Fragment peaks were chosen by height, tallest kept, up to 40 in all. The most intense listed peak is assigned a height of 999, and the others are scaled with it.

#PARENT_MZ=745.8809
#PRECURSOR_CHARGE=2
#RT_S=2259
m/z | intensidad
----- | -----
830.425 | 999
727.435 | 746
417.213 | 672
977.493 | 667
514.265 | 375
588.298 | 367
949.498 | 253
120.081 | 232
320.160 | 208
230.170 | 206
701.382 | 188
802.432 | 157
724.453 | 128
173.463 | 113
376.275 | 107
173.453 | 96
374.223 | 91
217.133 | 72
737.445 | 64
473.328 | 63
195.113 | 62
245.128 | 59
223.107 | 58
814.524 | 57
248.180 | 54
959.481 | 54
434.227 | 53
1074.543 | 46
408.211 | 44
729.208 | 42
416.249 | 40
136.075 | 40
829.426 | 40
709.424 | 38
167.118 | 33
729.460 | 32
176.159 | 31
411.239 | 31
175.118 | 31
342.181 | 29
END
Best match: (tmt)-WGDIEFPPPFG
Probability correct: 99%
Modifications: a TMT 6/10/11-plex tag on the N-terminus
Molecular formula: C71[13C]4H100N13[15N]O18
Monoisotopic mass: 1489.7445 Da
Share of listed intensity explained: 72%
Protein match: ATP-citrate synthase (ACLY, P53396)
Measured neutral mass: 1489.747 Da
Residues whose order the peaks leave open: G2-D3, F10-G11
Fragment matches: 223.107 is y2 +FG; 320.160 is y3 +P; 417.213 is y4 +P; 514.265 is y5 +P; 416.249 is b1 +(tmt)-W; 588.298 is b3 +GD; 701.382 is b4 +I; 830.425 is b5 +E; 977.493 is b6 +F; 1074.543 is b7 +P; 959.481 is b6-H2O; 802.432 is a5; 949.498 is a6; 167.118 is PP-CO internal; 195.113 is PP internal; 217.133 is FP-CO internal; 245.128 is FP internal; 342.181 is FPP internal; 120.081 is immonium F; 230.170 is whole tag

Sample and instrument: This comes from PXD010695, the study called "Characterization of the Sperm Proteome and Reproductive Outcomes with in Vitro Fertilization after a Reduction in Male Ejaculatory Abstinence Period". The origin of the sample is Homo sapiens. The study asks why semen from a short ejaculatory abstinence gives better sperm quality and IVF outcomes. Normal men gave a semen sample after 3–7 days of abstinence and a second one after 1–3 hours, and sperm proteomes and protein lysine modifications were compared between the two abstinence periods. The sample: material: sperm from semen; clinical group: normal. For digestion, trypsin was used. Instrument and fragmentation method: Orbitrap Fusion, HCD.